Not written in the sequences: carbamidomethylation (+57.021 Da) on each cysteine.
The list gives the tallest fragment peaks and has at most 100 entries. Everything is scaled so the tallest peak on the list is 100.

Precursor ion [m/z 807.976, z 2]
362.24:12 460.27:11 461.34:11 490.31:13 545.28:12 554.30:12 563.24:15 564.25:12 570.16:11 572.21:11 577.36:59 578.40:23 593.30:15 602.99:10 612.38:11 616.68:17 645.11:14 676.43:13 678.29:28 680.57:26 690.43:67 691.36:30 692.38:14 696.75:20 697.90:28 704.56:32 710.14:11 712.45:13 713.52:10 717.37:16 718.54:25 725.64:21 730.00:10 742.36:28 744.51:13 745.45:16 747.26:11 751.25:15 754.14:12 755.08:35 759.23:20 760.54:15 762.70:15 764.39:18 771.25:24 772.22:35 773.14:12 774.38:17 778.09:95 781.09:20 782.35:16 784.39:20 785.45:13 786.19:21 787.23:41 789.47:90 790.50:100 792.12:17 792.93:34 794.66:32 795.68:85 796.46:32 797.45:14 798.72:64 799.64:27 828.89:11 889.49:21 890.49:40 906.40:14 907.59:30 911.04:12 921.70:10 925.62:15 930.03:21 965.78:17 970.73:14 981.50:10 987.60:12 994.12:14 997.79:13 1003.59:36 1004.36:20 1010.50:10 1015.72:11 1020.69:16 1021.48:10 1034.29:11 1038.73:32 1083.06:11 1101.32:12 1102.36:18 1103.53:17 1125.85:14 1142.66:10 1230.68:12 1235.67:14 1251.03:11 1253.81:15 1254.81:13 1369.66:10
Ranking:
  LSIAQVLTVLSQSQK [confident, 99%]
Modified residues: none
Formula: C71H127N19O23
Theoretical neutral mass: 1613.9352 Da
Explained intensity: 26%
Cleavages seen: 8 of 14
Protein: 60S ribosomal protein L35 (KP509_10G004300, A0A8T2TYK6)
Residues: 52-66
Species: Ceratopteris richardii
Residues the ladder does not order: L1-A4, Q5-V6, S13-K15
Ions assigned: 362.24 -> y3, 490.31 -> y4, 577.36 -> y5, 690.43 -> y6, 789.47 -> y7, 890.49 -> y8, 1003.59 -> y9, 1230.68 -> y11, 612.38 -> b6, 925.62 -> b9, 1038.73 -> b10, 1253.81 -> b12, 907.59 -> b9-H2O, 1020.69 -> b10-H2O, 798.72 -> precursor-H2O^2+, 578.40 -> y5 13C, 691.36 -> y6 13C, 1254.81 -> b12 13C

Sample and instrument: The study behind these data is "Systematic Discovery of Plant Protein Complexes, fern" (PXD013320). Origin (species): Ceratopteris richardii. The sample: run type: fraction series; material: frond extract; extract: native extract, size exclusion chromatography. enzyme=trypsin. Instrument: Orbitrap Fusion. The fragment scans are low resolution (about ±0.5 m/z).